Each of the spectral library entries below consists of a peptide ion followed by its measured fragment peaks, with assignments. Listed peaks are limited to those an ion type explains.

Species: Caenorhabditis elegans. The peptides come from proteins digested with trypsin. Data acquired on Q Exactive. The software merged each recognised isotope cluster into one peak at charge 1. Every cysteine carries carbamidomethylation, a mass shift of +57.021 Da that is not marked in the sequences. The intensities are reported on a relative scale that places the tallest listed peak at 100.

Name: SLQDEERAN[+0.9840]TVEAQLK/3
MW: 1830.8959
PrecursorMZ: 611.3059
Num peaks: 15
147.113 15 y1
173.128 100 a2
201.123 28 b2
229.118 11 VE internal
244.093 6 QD internal
260.196 10 y2
459.293 6 y4
588.336 6 y5
630.329 3 y11(2+)
694.854 10 y12(2+)
788.448 9 y7
807.395 5 y14-H2O(2+)
816.392 36 y14(2+)
1503.725 36 y13
1614.762 45 y14-NH3
Reliability: probable, 95%